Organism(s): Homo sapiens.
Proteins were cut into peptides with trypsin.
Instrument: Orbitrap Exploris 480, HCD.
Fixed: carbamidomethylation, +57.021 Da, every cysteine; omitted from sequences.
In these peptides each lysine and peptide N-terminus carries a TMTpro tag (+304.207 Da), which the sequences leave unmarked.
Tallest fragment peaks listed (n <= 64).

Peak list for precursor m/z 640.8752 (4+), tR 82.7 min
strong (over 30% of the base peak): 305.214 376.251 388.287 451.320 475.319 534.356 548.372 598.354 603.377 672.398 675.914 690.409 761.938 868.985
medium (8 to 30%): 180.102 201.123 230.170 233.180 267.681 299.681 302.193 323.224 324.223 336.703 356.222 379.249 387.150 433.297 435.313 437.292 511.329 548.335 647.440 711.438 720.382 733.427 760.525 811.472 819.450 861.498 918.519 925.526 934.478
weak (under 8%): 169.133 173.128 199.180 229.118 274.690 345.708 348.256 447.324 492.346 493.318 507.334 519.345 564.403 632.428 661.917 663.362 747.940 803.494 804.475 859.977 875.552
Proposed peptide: AVQSLDKN(deam)GVDLLM(ox)K 99%
Modifications: deamidation on N8 and oxidation on M14 | Chemical formula: C94[13C]21H197N21[15N]6O34S | Monoisotopic mass: 2559.4764 Da | Share of listed intensity explained: 72% | Neutral mass: 2559.472 Da
Ions assigned: y1 (451.320) | y2 (598.354) | y2++ (299.681) | y3 (711.438) | y3++ (356.222) | b1 (376.251) | b2 (475.319) | b3 (603.377) | b4 (690.409) | b5 (803.494) | b6 (918.519) | b7++ (675.914) | b8++ (733.427) | b9++ (761.938) | b10++ (811.472) | b11++ (868.985) | b12++ (925.526) | y2-CH4SO (534.356) | y2-CH4SO++ (267.681) | y3-CH4SO (647.440) | y3-CH4SO++ (324.223) | y4-CH4SO (760.525) | y5-CH4SO (875.552) | b4-H2O (672.398) | b11-H2O++ (859.977) | a1 (348.256) | a2 (447.324) | int SL-CO (173.128) | int SL (201.123) | int LD (229.118) | int N(deam)GVD (387.150) | int DK (548.335) | int DKN(deam) (663.362) | int DKN(deam)G (720.382) | cleaved tag (305.214)